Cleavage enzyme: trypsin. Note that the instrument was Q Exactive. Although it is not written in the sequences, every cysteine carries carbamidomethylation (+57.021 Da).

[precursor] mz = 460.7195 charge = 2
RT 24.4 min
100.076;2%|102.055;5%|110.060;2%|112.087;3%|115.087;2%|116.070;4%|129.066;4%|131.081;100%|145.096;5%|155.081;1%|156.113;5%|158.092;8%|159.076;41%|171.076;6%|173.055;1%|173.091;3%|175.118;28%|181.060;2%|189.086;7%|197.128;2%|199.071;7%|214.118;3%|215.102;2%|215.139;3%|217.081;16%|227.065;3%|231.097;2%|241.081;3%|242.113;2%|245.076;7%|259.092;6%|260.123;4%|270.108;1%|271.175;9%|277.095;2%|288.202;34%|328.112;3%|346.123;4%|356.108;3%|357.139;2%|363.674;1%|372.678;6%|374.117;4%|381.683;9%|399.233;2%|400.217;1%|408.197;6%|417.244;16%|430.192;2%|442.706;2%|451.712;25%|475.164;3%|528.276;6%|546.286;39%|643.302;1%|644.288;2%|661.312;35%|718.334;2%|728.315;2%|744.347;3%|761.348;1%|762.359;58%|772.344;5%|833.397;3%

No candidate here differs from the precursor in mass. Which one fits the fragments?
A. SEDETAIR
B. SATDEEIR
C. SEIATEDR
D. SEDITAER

Option: B; peptide: SATDEEIR. Per candidate, the matched b and y ions number 4 for A, 10 for B, 3 for C and 3 for D.

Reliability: 0.99
Peak identities: 102.055 -> E immonium; 112.087 -> R-NH3 immonium; 131.081 -> a2; 145.096 -> int AT-CO; 155.081 -> int AT-H2O; 158.092 -> y1-NH3; 159.076 -> b2; 173.091 -> int AT; 175.118 -> y1; 189.086 -> int TD-CO; 199.071 -> int TD-H2O; 217.081 -> int TD; 227.065 -> int DE-H2O; 231.097 -> int EE-CO; 241.081 -> int EE-H2O; 242.113 -> b3-H2O; 245.076 -> int DE; 259.092 -> int EE; 260.123 -> b3; 271.175 -> y2-NH3; 288.202 -> y2; 328.112 -> int TDE-H2O; 346.123 -> int TDE; 356.108 -> int DEE-H2O; 357.139 -> b4-H2O; 372.678 -> y6-H2O 2+; 374.117 -> int DEE; 381.683 -> y6 2+; 399.233 -> y3-H2O; 400.217 -> y3-NH3; 408.197 -> y7-H2O 2+; 417.244 -> y3; 451.712 -> precursor-H2O 2+; 475.164 -> int TDEE; 528.276 -> y4-H2O; 546.286 -> y4; 643.302 -> y5-H2O; 644.288 -> y5-NH3; 661.312 -> y5; 744.347 -> y6-H2O; 762.359 -> y6; 833.397 -> y7